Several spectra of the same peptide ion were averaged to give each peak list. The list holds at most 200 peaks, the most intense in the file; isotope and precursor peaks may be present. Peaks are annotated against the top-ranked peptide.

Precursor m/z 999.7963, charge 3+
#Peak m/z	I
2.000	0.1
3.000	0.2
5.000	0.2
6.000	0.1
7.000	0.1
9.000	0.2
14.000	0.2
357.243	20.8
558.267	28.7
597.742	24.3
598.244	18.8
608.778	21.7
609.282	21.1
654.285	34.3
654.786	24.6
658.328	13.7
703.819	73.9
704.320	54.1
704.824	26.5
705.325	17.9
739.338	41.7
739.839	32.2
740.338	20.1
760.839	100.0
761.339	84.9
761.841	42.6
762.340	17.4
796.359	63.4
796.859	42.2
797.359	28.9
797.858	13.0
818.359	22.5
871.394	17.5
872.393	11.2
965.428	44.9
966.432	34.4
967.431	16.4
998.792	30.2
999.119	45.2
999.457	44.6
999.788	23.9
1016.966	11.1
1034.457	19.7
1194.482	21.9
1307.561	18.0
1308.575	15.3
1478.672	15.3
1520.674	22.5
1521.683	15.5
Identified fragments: 357.243 (y3), 658.328 (y6), 818.359 (y7), 965.428 (y8), 1520.674 (y13), 760.839 (y13++), 796.359 (y14++), 558.267 (b5), 871.394 (b8), 1034.457 (b9), 1194.482 (b10), 1307.561 (b11), 999.788 (precursor+++), 761.339 (y13++ M+1), 761.841 (y13++ M+2), 762.340 (y13++ M+3), 796.859 (y14++ M+1), 797.359 (y14++ M+2), 797.858 (y14++ M+3), 872.393 (b8 M+1), 966.432 (y8 M+1), 967.431 (y8 M+2), 1308.575 (b11 M+1), 1521.683 (y13 M+1)
Rank 1: VIETDPSEYC[Carbamidomethyl]IVAPDTEIFC[Carbamidomethyl]DGEPIK
Confidence: probable
Mods: carbamidomethylation on C10 and carbamidomethylation on C20
Formula: C131H201N29O47S2
Explained intensity: 57%

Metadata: Source species: Zea mays. Precursors were fragmented using CID.